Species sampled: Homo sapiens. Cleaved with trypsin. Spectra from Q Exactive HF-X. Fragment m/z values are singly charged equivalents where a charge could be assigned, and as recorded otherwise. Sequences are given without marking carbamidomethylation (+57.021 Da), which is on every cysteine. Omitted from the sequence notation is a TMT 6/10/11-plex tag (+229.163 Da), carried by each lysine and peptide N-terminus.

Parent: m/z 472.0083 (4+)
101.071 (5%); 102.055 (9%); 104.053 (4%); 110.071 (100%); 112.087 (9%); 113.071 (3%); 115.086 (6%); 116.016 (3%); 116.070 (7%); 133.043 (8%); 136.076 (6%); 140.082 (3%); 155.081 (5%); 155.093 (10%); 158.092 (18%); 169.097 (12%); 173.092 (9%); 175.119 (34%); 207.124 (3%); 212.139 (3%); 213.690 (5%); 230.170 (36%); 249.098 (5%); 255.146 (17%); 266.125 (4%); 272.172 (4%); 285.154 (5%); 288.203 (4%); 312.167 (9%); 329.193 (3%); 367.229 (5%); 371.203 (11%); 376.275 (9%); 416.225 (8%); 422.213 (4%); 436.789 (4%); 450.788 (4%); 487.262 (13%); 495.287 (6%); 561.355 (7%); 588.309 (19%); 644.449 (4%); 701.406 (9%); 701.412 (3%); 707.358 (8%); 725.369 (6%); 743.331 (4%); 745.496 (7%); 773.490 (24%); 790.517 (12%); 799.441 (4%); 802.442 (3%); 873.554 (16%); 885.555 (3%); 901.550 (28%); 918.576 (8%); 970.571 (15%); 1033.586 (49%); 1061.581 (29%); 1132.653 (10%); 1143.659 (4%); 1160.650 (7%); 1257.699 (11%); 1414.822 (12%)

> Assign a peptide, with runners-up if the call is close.
#1 KGEQCVHTASGPR (near certain)

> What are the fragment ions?
101.071 Imm-Q; 102.055 Imm-E; 110.071 Imm-H; 112.087 Imm-R-NH3; 133.043 Imm-C(cam); 155.081 int. GP; 158.092 y1-NH3+; 173.092 int. TA; 175.119 y1+; 230.170 tag ion; 255.146 y2-NH3+; 272.172 y2+; 312.167 y3-NH3+; 329.193 y3+; 416.225 y4+; 487.262 y5+; 588.309 y6+; 644.449 b2+; 707.358 y7-H2O+; 725.369 y7+; 745.496 a3+; 773.490 b3+; 873.554 a4+; 901.550 b4+; 1033.586 a5+; 1061.581 b5+; 1132.653 a6+; 1160.650 b6+

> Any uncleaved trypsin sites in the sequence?
Yes, 1: after K1.

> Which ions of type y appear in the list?
y1, y2, y3, y4, y5, y6 and y7.